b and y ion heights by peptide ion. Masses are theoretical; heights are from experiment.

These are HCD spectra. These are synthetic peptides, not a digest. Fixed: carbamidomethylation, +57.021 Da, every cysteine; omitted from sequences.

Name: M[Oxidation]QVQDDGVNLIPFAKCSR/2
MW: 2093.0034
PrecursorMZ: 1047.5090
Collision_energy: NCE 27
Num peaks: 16
276.10 10 b2
375.17 14 b3
422.18 5 y3
733.28 5 b6
860.43 5 y15++
865.43 100 y7
909.96 10 y16++
978.52 10 y8
1091.60 5 y9
1116.50 10 b10
1205.65 14 y10
1229.58 14 b11
1361.74 19 y12
1476.76 10 y13
1591.79 5 y14
1719.85 10 y15

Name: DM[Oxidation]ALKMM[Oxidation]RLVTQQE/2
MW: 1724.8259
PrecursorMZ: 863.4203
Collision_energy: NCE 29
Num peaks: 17
148.06 23 y1
263.07 50 b2
276.12 50 y2
334.11 100 b3
404.18 13 y3
447.19 20 b4
505.23 40 y4
611.31 10 b10++
640.33 20 y10++
725.86 30 b12++
732.39 13 y12++
789.89 57 b13++
805.91 30 y13++
1020.51 17 y8
1151.55 33 y9
1221.62 20 b10
1279.65 30 y10

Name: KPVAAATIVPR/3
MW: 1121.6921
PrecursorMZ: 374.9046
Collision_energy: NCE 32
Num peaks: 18
136.59 2 y2++
175.12 49 y1
186.12 2 y3++
226.15 6 b2
272.17 100 y2
320.19 1 b7++
325.22 9 b3
371.24 92 y3
396.26 21 b4
426.27 1 b9++
449.28 2 y9++
467.30 45 b5
484.32 57 y4
538.33 37 b6
585.37 20 y5
639.38 25 b7
656.41 3 y6
752.47 5 b8

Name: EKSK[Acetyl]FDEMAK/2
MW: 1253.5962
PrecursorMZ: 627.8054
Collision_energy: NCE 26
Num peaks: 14
147.11 27 y1
218.15 19 y2
258.14 13 b2
345.18 4 b3
349.19 13 y3
478.23 17 y4
563.28 29 y9++
593.26 17 y5
740.33 35 y6
777.38 11 b6
910.43 18 y7
997.47 100 y8
1037.46 4 b8
1108.50 14 b9

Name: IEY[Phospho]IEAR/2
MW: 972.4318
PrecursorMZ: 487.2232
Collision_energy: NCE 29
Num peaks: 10
175.12 11 y1
243.13 26 b2
246.16 25 y2
375.20 15 y3
430.68 7 y6++
486.16 16 b3
488.28 20 y4
599.25 1 b4
731.31 100 y5
860.35 98 y6

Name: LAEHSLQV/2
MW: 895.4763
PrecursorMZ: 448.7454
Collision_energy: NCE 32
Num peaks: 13
118.09 59 y1
185.13 27 b2
246.14 9 y2
269.63 11 b5++
326.18 6 b6++
390.21 4 b7++
451.23 30 b4
538.26 100 b5
583.32 6 y5
651.35 62 b6
712.36 5 y6
779.40 30 b7
783.40 13 y7

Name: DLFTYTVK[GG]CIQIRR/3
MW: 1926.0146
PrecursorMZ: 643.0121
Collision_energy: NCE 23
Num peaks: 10
229.12 26 b2
376.19 9 b3
423.24 1 y6++
477.23 5 b4
544.31 3 y7++
593.85 6 y8++
644.37 24 y9++
725.90 43 y10++
776.42 84 y11++
849.96 100 y12++

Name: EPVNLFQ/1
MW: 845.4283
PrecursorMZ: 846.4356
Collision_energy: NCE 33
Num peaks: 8
147.08 41 y1
227.10 14 b2
294.14 100 y2
326.17 14 b3
407.23 14 y3
440.21 77 b4
553.30 82 b5
700.37 20 b6

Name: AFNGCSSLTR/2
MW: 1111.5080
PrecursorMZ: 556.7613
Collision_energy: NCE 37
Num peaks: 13
175.12 24 y1
219.11 23 b2
276.17 14 y2
333.16 3 b3
362.18 2 y6++
389.25 12 y3
390.18 3 b4
476.28 24 y4
563.31 58 y5
723.35 25 y6
780.37 78 y7
894.41 100 y8
1041.48 2 y9

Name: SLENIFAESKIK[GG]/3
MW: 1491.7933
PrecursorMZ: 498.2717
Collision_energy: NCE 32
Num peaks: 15
201.12 63 b2
261.16 34 y1
330.17 13 b3
374.24 39 y2
444.21 37 b4
468.76 3 y7++
502.33 22 y3
525.30 3 y8++
557.29 45 b5
589.37 79 y4
704.36 8 b6
718.41 61 y5
789.45 100 y6
936.51 58 y7
1049.60 9 y8

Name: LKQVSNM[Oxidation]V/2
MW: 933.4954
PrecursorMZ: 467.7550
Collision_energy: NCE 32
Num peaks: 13
118.09 42 y1
242.19 89 b2
265.12 100 y2
335.70 26 b6++
370.24 76 b3
379.16 17 y3
409.22 21 b7++
466.20 21 y4
469.31 51 b4
556.35 18 b5
670.39 76 b6
817.42 16 b7
821.42 33 y7

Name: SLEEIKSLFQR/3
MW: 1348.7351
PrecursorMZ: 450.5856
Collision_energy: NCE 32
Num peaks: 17
175.12 12 y1
201.12 22 b2
303.18 9 y2
330.17 2 b3
389.73 20 y6++
446.27 14 y7++
450.25 34 y3
459.21 2 b4
510.80 5 y8++
563.33 22 y4
575.32 36 y9++
631.86 5 y10++
650.36 100 y5
778.46 44 y6
787.42 1 b7
891.54 13 y7
1020.58 2 y8

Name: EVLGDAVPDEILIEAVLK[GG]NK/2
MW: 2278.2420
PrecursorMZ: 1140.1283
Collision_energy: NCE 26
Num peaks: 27
229.12 3 b2
261.16 3 y2
342.20 2 b3
399.22 3 b4
503.29 4 y3
514.25 5 b5
585.29 28 b6
616.38 8 y4
684.36 43 b7
715.45 3 y5
786.48 5 y6
798.45 8 y13++
847.99 4 y14++
883.51 2 y15++
915.53 8 y7
969.53 6 y17++
1026.07 9 y18++
1028.61 6 y8
1138.56 3 b11
1141.69 8 y9
1251.65 2 b12
1254.78 3 y10
1364.73 2 b13
1383.82 3 y11
1595.90 100 y13
1694.97 6 y14
1766.01 2 y15